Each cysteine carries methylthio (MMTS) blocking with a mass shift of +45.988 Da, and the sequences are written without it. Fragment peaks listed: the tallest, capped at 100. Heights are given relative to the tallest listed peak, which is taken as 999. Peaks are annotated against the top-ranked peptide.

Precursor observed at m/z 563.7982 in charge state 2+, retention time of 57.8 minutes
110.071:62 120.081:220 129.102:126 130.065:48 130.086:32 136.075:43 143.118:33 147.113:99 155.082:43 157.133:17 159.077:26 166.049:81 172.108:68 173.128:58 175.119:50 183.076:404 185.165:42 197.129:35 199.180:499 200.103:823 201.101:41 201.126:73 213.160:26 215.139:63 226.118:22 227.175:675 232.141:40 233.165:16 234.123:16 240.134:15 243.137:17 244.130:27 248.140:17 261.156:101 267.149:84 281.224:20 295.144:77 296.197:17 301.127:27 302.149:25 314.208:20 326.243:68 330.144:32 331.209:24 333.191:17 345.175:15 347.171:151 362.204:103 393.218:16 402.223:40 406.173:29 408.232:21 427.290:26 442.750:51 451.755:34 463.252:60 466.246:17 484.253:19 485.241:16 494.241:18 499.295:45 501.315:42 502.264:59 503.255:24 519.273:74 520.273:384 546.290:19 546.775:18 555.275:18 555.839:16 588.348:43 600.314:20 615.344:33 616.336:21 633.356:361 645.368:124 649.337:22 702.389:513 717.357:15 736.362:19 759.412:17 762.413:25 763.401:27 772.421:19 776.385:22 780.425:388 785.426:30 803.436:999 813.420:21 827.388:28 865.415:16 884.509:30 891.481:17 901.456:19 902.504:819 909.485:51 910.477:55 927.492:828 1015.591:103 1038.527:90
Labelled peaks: 147.11 = y1 +K | 261.16 = y2 +N | 362.20 = y3 +T | 463.25 = y4 +T | 520.27 = y5 +G | 633.36 = y6 +L | 780.43 = y7 +F | 927.49 = y8 +F | 200.10 = b2 +AQ | 347.17 = b3 +F | 494.24 = b4 +F | 129.10 = y1-H2O | 130.09 = y1-NH3 | 244.13 = y2-NH3 | 345.18 = y3-NH3 | 502.26 = y5-H2O | 615.34 = y6-H2O | 616.34 = y6-NH3 | 762.41 = y7-H2O | 763.40 = y7-NH3 | 909.49 = y8-H2O | 1038.53 = y9-NH3 | 519.27 = y9-H2O^2+ | 183.08 = b2-NH3 | 330.14 = b3-NH3 | 172.11 = a2 | 466.25 = a4 | 159.08 = int GT | 267.15 = int FF-CO | 295.14 = int FF | 120.08 = immonium F
Call: AQFFLGTTNK (99%)
Error: -0.0 ppm
Source protein: Armadillo repeat-containing protein 1 (Armc1, A0A9K3Y717)
Protein's organism: Rattus norvegicus
Order taken from the database: A1-Q2

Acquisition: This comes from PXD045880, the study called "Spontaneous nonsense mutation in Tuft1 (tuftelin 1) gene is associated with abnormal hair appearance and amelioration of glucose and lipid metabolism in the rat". The specimen is from Rattus norvegicus. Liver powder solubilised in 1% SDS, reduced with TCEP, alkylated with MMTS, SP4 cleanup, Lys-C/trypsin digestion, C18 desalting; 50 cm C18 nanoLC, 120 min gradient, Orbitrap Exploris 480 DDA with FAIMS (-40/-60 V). Recorded for this sample: strain: BXH6 recombinant inbred; material: liver; genotype: wild type. Protease for the digest: trypsin. The peptide ions were fragmented by HCD; the mass spectrometer was Orbitrap Exploris 480.